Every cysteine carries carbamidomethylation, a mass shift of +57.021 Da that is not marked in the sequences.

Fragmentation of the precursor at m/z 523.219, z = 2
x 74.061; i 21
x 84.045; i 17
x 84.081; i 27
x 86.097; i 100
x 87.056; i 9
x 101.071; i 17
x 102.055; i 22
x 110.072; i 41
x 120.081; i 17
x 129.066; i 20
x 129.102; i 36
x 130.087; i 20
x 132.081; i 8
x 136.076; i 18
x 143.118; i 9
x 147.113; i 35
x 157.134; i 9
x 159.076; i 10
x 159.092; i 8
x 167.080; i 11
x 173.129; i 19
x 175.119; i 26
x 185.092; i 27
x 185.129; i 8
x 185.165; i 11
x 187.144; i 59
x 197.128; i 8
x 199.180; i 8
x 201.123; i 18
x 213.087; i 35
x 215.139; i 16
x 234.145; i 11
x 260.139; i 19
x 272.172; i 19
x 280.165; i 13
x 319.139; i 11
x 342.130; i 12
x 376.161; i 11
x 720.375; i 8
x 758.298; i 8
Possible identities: {"TWMDDYSK": 0.90}
Calculated monoisotopic mass: 1044.4222 Da
Matched intensity: 25%
Backbone bonds with an ion: 3 of 7
Organism: Caenorhabditis elegans
Precursor neutral mass: 1044.423 Da
Order not fixed by the main ion series: T1-W2, M3-Y6
Fragment matches:
147.113  y_1
234.145  y_2
758.298  y_6
129.102  y_1-H2O
130.087  y_1-NH3
74.061  a_1
260.139  a_2
84.081  imm K-NH3
136.076  imm Y
159.092  imm W

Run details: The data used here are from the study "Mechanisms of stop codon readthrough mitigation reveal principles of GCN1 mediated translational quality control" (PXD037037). Species listed for the study: Caenorhabditis elegans and Homo sapiens. Worm lysates were used for GFP-Trap or UV-crosslinked biotinylated-probe mRNA pull-down. Bound proteins were digested on-bead with the iST kit (trypsin) and measured label-free on a Q Exactive HF. Protein digestion was performed with trypsin. For these measurements the instrument was Q Exactive HF and fragmentation was done by HCD.